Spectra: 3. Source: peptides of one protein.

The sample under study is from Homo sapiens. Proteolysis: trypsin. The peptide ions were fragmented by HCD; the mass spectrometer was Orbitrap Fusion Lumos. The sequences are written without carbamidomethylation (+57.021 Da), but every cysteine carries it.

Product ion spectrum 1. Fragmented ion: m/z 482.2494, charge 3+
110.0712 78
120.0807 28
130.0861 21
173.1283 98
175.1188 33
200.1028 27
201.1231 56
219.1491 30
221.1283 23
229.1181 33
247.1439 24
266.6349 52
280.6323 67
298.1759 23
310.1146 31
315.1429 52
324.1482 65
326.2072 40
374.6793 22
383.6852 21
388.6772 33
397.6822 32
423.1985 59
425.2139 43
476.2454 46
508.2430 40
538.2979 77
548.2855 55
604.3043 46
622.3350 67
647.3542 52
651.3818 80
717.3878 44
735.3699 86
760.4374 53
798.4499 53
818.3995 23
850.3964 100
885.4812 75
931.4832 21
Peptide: HGDLHSFLLYSR
ID confidence: 99%
What each peak is: 110.0712 immonium H, 120.0807 immonium F, 175.1188 y1, 201.1231 internal DL-CO, 229.1181 internal DL, 280.6323 b5²⁺, 310.1146 b3, 315.1429 b6-H2O²⁺, 324.1482 b6²⁺, 388.6772 b7-H2O²⁺, 397.6822 b7²⁺, 423.1985 b4, 425.2139 y3, 476.2454 precursor-H2O³⁺, 538.2979 y4, 651.3818 y5, 798.4499 y6, 885.4812 y7

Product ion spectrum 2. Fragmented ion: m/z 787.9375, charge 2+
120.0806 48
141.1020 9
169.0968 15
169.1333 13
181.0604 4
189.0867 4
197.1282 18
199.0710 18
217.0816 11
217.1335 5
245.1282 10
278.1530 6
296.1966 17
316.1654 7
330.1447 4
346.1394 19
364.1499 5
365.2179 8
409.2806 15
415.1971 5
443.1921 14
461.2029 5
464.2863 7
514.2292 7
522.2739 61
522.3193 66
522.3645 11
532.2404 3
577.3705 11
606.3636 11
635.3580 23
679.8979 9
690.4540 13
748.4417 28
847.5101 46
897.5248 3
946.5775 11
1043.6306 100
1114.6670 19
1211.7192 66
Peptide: ESFPAPVVILPFMK
ID confidence: 99%
What each peak is: 120.0806 immonium F, 141.1020 internal PA-CO, 169.0968 internal PA, 169.1333 internal PV-CO, 189.0867 a2, 197.1282 internal PV, 199.0710 b2-H2O, 217.0816 b2, 217.1335 internal FP-CO, 245.1282 internal FP, 278.1530 y2, 296.1966 internal PVV, 316.1654 internal FPA, 346.1394 b3-H2O, 364.1499 b3, 365.2179 internal PAPV, 409.2806 internal PVVI, 443.1921 b4-H2O, 461.2029 b4, 464.2863 internal PAPVV, 514.2292 b5-H2O, 522.2739 y4, 522.3193 y9²⁺, 522.3645 internal PVVIL, 532.2404 b5, 577.3705 internal PAPVVI, 606.3636 y11²⁺, 635.3580 y5, 679.8979 y12²⁺, 748.4417 y6, 847.5101 y7, 946.5775 y8, 1043.6306 y9, 1114.6670 y10, 1211.7192 y11

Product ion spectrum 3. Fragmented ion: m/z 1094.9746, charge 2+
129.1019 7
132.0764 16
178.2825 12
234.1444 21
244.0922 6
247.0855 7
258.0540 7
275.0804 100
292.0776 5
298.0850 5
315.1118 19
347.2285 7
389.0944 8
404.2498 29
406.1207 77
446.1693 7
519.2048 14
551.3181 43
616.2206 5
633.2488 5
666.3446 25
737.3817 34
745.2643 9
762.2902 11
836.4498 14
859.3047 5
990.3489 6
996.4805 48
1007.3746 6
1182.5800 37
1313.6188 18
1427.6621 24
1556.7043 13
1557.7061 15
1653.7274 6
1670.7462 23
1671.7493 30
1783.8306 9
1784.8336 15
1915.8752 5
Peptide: NCMLNENMSVCVADFGLSK
ID confidence: 99%
What each peak is: 129.1019 y1-H2O, 234.1444 y2, 244.0922 internal NE, 247.0855 a2, 258.0540 b2-NH3, 275.0804 b2, 292.0776 internal CM, 347.2285 y3, 389.0944 b3-NH3, 404.2498 y4, 406.1207 b3, 446.1693 internal CVAD, 519.2048 b4, 551.3181 y5, 616.2206 b5-NH3, 633.2488 b5, 666.3446 y6, 737.3817 y7, 745.2643 b6-NH3, 762.2902 b6, 836.4498 y8, 859.3047 b7-NH3, 990.3489 b8-NH3, 996.4805 y9, 1007.3746 b8, 1182.5800 y11, 1313.6188 y12, 1427.6621 y13, 1556.7043 y14, 1557.7061 y14 M+1, 1653.7274 y15-NH3, 1670.7462 y15, 1671.7493 y15 M+1, 1783.8306 y16, 1784.8336 y16 M+1

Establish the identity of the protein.
Tyrosine-protein kinase receptor UFO (AXL, P30530).

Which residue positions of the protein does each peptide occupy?
ESFPAPVVILPFMK (611-624), HGDLHSFLLYSR (625-636), NCMLNENMSVCVADFGLSK (677-695).

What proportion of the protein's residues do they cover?
The covered part amounts to 45 of 894 residues (5%).